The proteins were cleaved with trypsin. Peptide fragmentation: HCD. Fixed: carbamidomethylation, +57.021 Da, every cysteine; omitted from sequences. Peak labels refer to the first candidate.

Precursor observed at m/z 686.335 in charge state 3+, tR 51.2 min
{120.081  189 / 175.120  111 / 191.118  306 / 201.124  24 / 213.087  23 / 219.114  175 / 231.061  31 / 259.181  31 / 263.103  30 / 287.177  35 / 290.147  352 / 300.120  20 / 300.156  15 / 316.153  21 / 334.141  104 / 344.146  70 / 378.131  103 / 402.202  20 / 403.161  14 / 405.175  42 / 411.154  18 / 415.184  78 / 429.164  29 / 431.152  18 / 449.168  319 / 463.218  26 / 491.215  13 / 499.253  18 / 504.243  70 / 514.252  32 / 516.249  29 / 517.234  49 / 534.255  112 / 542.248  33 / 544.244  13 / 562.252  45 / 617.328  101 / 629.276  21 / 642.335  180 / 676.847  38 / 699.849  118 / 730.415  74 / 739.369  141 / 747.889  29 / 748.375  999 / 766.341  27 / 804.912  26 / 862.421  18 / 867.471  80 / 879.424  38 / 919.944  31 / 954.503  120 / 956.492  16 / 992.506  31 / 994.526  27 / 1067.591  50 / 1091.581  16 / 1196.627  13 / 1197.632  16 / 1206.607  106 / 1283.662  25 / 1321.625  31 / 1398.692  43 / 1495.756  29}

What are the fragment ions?
120.081  F immonium
175.120  y(1)
191.118  a(2)
201.124  internal LS
213.087  internal PN(deam)
219.114  b(2)
231.061  internal DD
263.103  internal FD
290.147  y(2)
300.120  internal PN(deam)S
334.141  b(3)
344.146  internal DDI
378.131  internal FDD
405.175  y(3)
429.164  internal PN(deam)SE
449.168  b(4)
491.215  internal FDDI
504.243  y(4)
534.255  a(5)
542.248  internal PN(deam)SEL
544.244  b(5)-H2O
562.252  b(5)
617.328  y(5)
629.276  internal PN(deam)SELS
642.335  y(11)^2
699.849  y(12)^2
730.415  y(6)
739.369  y(13)-H2O^2
748.375  y(13)^2
804.912  y(14)^2
867.471  y(7)
919.944  y(16)^2
954.503  y(8)
1067.591  y(9)
1196.627  y(10)
1197.632  y(10)+i
1283.662  y(11)
1398.692  y(12)
1495.756  y(13)

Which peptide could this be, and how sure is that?
AFDDIPN(deam)SELSHLIVDDR (very high, 99%)